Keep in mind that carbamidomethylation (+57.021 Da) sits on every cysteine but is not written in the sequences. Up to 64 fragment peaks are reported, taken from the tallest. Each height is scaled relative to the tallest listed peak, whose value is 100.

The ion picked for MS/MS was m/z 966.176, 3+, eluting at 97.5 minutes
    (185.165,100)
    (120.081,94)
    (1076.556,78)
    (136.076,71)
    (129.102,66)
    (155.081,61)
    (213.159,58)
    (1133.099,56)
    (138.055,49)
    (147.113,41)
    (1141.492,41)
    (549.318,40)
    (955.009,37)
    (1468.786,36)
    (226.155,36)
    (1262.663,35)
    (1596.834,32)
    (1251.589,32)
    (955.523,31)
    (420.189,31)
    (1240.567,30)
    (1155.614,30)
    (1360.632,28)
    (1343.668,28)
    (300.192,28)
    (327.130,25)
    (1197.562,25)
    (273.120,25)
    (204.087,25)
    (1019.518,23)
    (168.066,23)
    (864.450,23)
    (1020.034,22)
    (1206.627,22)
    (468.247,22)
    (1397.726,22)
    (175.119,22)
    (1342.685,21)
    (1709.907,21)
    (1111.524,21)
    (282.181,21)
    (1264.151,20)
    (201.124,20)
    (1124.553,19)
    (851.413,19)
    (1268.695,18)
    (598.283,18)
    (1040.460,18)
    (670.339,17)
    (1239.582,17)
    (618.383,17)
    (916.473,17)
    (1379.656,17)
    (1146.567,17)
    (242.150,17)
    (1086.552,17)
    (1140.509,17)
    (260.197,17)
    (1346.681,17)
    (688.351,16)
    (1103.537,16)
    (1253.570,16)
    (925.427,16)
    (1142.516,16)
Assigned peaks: 120.081 imm F, 129.102 y1-H2O, 136.076 imm Y, 147.113 y1, 185.165 a2, 201.124 int. LS, 213.159 b2, 242.150 int. QL, 260.197 y2, 273.120 int. SAN, 282.181 b3-H2O, 300.192 b3, 420.189 int. SANF, 468.247 b5-NH3, 618.383 y6, 864.450 y8, 955.009 y17²⁺, 1076.556 y19²⁺, 1133.099 y20²⁺, 1155.614 y10, 1206.627 y21²⁺, 1268.695 y11, 1342.685 y24²⁺, 1397.726 y12, 1468.786 y13, 1596.834 y14, 1709.907 y15
Shortlist:
  VLSANFINEAQLQAELYKMDLTGSLK - very high
Mods: none
Calculated mass: 2895.5052 Da
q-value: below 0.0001
Neutral mass: 2895.506 Da
Order taken from the database: V1-L2, A4-N5, N8-E9, A10-Q11, Y17-K18, M19-D20, L21-S24

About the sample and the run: Derived from Dicentrarchus labrax. The sample: material: blood serum. Protease used: trypsin. Tandem mass spectra were obtained on Orbitrap Exploris 480.